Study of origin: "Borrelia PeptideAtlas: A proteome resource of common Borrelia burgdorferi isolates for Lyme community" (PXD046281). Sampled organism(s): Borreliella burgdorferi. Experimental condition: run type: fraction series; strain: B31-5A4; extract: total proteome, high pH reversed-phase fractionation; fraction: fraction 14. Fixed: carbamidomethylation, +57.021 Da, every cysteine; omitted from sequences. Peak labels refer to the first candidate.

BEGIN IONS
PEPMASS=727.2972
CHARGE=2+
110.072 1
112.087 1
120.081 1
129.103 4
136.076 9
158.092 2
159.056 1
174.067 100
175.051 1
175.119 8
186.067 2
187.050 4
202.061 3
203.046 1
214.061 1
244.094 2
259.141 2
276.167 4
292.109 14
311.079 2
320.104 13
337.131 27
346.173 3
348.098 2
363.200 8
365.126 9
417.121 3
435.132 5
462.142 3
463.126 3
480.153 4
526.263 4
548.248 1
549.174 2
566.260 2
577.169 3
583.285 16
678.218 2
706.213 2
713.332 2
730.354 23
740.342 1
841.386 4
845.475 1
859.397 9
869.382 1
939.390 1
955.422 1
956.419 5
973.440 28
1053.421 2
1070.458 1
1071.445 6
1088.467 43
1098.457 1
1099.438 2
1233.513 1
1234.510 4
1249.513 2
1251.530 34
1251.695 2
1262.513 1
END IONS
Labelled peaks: 112.09: Imm-R-NH3, 120.08: Imm-F, 136.08: Imm-Y, 158.09: y1-NH3, 175.12: y1, 244.09: NE internal, 259.14: y2-NH3, 276.17: y2, 346.17: y3-NH3, 363.20: y3, 526.26: y4, 566.26: y5-NH3, 583.29: y5, 713.33: y6-NH3, 730.35: y6, 841.39: y7-H2O, 859.40: y7, 955.42: y8-H2O, 956.42: y8-NH3, 973.44: y8, 1070.46: y9-H2O, 1071.45: y9-NH3, 1088.47: y9, 1233.51: y10-H2O, 1234.51: y10-NH3, 1251.53: y10
Top hit: W[Oxidation]YDNEFGYSTR
Assignment confidence: high, 90%
PTMs: oxidation on W1 | Chemical formula: C66H84N16O22 | Precursor mass error: -10.1 ppm | Neutral mass: 1452.580 Da | Order not shown by the fragments: none